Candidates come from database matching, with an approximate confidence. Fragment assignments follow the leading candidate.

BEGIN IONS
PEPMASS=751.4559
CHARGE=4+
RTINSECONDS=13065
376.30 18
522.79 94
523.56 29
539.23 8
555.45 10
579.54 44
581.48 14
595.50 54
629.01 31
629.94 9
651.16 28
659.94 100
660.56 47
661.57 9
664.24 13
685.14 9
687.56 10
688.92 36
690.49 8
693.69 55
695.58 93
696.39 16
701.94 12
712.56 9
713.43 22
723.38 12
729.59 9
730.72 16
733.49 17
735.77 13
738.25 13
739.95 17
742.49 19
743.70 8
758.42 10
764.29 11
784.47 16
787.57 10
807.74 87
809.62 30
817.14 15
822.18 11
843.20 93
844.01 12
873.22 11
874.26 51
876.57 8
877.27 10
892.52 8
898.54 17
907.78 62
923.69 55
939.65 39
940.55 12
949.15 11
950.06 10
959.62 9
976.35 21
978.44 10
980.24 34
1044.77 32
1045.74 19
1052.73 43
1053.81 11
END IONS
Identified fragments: 376.30 y1; 733.49 y2; 1044.77 y5; 579.54 y6^2+; 629.01 y7^2+; 693.69 y8^2+; 807.74 y10^2+; 843.20 y11^2+; 907.78 y12^2+; 976.35 y13^2+; 688.92 y14^3+; 555.45 b3; 713.43 b5; 939.65 b7; 1052.73 b8; 595.50 b9^2+; 659.94 b10^2+; 695.58 b11^2+; 809.62 b13^2+; 874.26 b14^2+; 923.69 b15^2+; 980.24 b16^2+; 651.16 b10-18^2+ or y13^3+; 940.55 b7 M+1; 1045.74 y5 M+1; 1053.81 b8 M+1
Putative peptide: (+229.16)-VLLASPELHEAVEEVLPTLK(+229.16)K(+229.16) (confidence 0.99)
Calculated mass: 3001.8036 Da
Precursor mass error: -3.0 ppm
Matched intensity: 66%
Protein: Long-chain fatty acid transport protein 2 (Slc27a2, P97524)
Location: 154-174
Organism: Rattus norvegicus

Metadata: Species: Rattus norvegicus. Sample conditions: strain: Han Wistar (RjHan:WI); time: 12 weeks on diet; diet: CDAA and CSAA animals mixed in one TMT plex. Proteins were cut into peptides with trypsin. Instrument: Orbitrap Fusion Lumos (fragmentation by CID). The fragment scans are low resolution (about ±0.5 m/z).